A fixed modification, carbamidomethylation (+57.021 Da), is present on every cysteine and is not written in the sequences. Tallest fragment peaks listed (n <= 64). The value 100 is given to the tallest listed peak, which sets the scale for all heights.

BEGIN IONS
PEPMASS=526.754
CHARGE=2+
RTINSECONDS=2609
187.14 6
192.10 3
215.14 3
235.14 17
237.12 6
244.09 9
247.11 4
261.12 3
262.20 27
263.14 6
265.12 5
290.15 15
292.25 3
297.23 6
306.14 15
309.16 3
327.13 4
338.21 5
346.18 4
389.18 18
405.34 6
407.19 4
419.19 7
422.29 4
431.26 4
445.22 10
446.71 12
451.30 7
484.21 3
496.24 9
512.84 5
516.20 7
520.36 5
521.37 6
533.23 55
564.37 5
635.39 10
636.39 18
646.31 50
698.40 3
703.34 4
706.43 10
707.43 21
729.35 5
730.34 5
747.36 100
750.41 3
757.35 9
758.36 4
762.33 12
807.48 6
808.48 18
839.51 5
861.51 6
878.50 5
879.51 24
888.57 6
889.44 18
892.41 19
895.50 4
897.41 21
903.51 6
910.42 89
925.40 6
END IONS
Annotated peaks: y2 +DR (290.15), y3 +E (419.19), y4 +N (533.23), y5 +L (646.31), y6 +T (747.36), y7 +Y (910.42), b2 +[Carbamyl]-VY (306.14), b3 +T (407.19), y4-NH3 (516.20), y6-H2O (729.35), y6-NH3 (730.34), y7-H2O (892.41), y7-H2O²⁺ (446.71), b3-H2O (389.18), TL-CO internal (187.14), TL internal (215.14), YT-CO internal (237.12), NE internal (244.09), YT-H2O internal (247.11), YT internal (265.12)
Peptide matches: {"[Carbamyl]-VYTLNEDR": "very high"}
Formula: C44H69N13O17
Calculated monoisotopic mass: 1051.4934 Da
Cleavages seen: 6 of 7

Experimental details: Sample source (organism): Homo sapiens. The proteins underwent trypsin digestion. Method used for fragmentation: HCD.